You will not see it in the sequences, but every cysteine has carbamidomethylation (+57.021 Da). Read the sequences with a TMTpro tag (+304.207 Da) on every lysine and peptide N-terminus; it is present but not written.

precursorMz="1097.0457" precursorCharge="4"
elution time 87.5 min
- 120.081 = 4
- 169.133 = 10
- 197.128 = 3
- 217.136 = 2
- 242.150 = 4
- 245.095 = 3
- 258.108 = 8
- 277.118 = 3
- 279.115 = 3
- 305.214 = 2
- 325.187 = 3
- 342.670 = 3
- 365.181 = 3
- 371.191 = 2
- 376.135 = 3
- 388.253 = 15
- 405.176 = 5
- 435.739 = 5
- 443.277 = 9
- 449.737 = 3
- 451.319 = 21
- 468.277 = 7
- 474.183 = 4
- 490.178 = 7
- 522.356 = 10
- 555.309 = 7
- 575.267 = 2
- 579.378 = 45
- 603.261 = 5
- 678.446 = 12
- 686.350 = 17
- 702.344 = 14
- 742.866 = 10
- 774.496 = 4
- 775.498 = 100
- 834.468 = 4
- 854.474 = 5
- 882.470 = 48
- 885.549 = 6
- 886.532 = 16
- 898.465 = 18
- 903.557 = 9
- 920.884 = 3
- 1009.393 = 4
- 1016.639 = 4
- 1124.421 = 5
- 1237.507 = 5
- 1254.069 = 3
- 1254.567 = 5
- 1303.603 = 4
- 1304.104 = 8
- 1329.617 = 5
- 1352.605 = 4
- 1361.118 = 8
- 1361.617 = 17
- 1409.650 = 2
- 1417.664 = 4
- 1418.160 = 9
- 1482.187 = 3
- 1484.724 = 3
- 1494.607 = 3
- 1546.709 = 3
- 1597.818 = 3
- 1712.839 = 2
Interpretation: YSM[Oxidation]PVPMMNIIN[Deamidated]GGEHADNNVDIQEFMIQPVGAK
Confidence in the match: uncertain
Alternatives: YSMPVPMM[Oxidation]NIIN[Deamidated]GGEHADNNVDIQEFMIQPVGAK (outside chance); YSMPVPM[Oxidation]MNIIN[Deamidated]GGEHADNNVDIQEFMIQPVGAK (outside chance)
Annotated peaks for the leading candidate: 451.319 (y1), 522.356 (y2), 579.378 (y3), 678.446 (y4), 775.498 (y5), 388.253 (y5++), 903.557 (y6), 1016.639 (y7), 468.277 (b1), 555.309 (b2), 702.344 (b3), 898.465 (b5), 1484.724 (b10), 1597.818 (b11), 1712.839 (b12), 1254.069 (b20++), 1303.603 (b21++), 1361.118 (b22++), 1417.664 (b23++), 886.532 (y6-NH3), 834.468 (b5-CH4SO), 1352.605 (b22-NH3++), 169.133 (int. PV-CO), 197.128 (int. PV), 242.150 (int. IQ), 245.095 (int. M[Oxidation]P), 258.108 (int. QE), 277.118 (int. EF), 279.115 (int. FM), 325.187 (int. QPV), 371.191 (int. IQE), 405.176 (int. QEF), 474.183 (int. PMMN), 120.081 (F immonium), 305.214 (cleaved tag), 1254.567 (b20++ 13C), 1304.104 (b21++ 13C), 1361.617 (b22++ 13C), 1418.160 (b23++ 13C)

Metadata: The protein sample was treated with trypsin for digestion. The instrument was Orbitrap Fusion Lumos.